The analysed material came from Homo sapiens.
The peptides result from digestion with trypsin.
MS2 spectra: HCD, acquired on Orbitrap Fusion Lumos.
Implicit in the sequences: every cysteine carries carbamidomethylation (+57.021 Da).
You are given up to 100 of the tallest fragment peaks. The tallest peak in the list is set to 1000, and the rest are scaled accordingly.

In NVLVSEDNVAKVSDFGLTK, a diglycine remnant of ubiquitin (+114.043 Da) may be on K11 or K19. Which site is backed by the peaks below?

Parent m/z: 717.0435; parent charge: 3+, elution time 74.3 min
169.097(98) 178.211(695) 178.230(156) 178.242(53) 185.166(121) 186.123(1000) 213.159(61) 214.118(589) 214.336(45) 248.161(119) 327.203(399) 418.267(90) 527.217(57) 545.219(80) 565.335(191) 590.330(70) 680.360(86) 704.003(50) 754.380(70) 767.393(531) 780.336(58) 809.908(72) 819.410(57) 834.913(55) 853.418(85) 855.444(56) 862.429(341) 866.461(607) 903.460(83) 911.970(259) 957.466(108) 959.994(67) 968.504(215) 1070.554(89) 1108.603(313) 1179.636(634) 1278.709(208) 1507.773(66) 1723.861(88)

Position of the modification: K11. Written out: NVLVSEDNVAK[+114.0429]VSDFGLTK. Evidence: y5 at 565.335, y7 at 767.393 and y8 at 866.461. Fits K11. Does not fit K19.

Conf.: 99%
Matched peaks: 185.166: internal VL-CO, 186.123: a2, 213.159: internal VL, 214.118: b2, 248.161: y2, 327.203: b3, 418.267: y4, 565.335: y5, 590.330: y10²⁺, 680.360: y6, 767.393: y7, 809.908: y14-H2O²⁺, 862.429: y15²⁺, 866.461: y8, 903.460: y16-NH3²⁺, 911.970: y16²⁺, 959.994: y17-NH3²⁺, 968.504: y17²⁺, 1108.603: y9, 1179.636: y10, 1278.709: y11, 1507.773: y13, 1723.861: y15